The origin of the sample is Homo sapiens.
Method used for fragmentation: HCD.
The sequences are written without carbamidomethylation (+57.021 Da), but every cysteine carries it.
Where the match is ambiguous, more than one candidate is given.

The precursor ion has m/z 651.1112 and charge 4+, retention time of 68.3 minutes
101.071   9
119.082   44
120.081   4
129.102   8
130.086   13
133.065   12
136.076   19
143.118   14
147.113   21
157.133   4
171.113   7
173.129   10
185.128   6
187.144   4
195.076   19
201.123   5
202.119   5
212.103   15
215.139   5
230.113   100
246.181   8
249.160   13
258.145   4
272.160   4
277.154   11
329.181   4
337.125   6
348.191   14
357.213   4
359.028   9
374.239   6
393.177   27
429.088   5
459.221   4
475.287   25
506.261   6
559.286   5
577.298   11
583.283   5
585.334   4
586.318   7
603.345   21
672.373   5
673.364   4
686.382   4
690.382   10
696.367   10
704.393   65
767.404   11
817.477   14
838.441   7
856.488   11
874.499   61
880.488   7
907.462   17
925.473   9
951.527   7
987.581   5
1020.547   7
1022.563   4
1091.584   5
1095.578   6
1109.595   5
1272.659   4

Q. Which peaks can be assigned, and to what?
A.
| m/z | ion |
|---|---|
| 147.113 | y1 |
| 246.181 | y2 |
| 374.239 | y3 |
| 475.287 | y4 |
| 603.345 | y5 |
| 704.393 | y6 |
| 817.477 | y7 |
| 874.499 | y8 |
| 987.581 | y9 |
| 230.113 | b2 |
| 393.177 | b3 |
| 506.261 | b4 |
| 577.298 | b5 |
| 690.382 | b6 |
| 1272.659 | b11 |
| 129.102 | y1-H2O |
| 130.086 | y1-NH3 |
| 357.213 | y3-NH3 |
| 585.334 | y5-H2O |
| 586.318 | y5-NH3 |
| 686.382 | y6-H2O |
| 856.488 | y8-H2O |
| 212.103 | b2-H2O |
| 559.286 | b5-H2O |
| 672.373 | b6-H2O |
| 202.119 | a2 |
| 143.118 | int. LG-CO |
| 157.133 | int. LA-CO |
| 171.113 | int. LG |
| 173.129 | int. SL-CO |
| 185.128 | int. LA |
| 187.144 | int. LT-CO |
| 201.123 | int. SL |
| 215.139 | int. LT |
| 249.160 | int. YL-CO |
| 258.145 | int. SLG |
| 272.160 | int. ASL |
| 277.154 | int. YL |
| 329.181 | int. TQV |
| 348.191 | int. YLA |
| 459.221 | int. TQTQ |
| 583.283 | int. PERAE |
| 696.367 | int. PERAEL |
| 101.071 | imm(Q) |
| 136.076 | imm(Y) |

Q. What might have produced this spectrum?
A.
- TQYLALPERAELAASLGLTQTQVK (confidence 99%)

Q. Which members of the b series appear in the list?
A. b2, b3, b4, b5, b6 and b11.

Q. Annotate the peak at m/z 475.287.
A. The ion observed at m/z 475.287 is y4. It represents the last 4 residues (TQVK), charge 1+.

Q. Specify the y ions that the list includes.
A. y1, y2, y3, y4, y5, y6, y7, y8 and y9.